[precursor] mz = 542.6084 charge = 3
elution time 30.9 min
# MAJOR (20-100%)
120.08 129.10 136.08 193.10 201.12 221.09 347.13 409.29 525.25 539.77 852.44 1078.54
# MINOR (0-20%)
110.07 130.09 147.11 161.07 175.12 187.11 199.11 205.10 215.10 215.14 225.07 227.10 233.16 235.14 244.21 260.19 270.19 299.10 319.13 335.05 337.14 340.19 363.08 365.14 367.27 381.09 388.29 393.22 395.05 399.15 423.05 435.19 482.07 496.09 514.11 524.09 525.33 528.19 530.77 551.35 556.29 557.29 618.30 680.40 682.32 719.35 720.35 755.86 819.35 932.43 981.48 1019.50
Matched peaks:
129.10 → y1-H2O
130.09 → y1-NH3
136.08 → imm(Y)
147.11 → y1
187.11 → internal VD-CO
193.10 → a2
199.11 → internal PE-CO
215.10 → internal VD
221.09 → b2
227.10 → internal PE
260.19 → y2
388.29 → y3
399.15 → internal PEGD
435.19 → b4
530.77 → y9-H2O++
539.77 → y9++
551.35 → y4
680.40 → y5
852.44 → y7
981.48 → y8
1078.54 → y9
Best candidate: GYVDIPEGDEYKLK
Chance of being right: 0.99
Elemental formula: C74H112N16O25
Cleavages seen: 10 of 13
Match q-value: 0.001

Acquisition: Species of origin: Diaphorina citri. Protease treatment was omitted before the peptides were measured. Spectrometer: Orbitrap Fusion Lumos.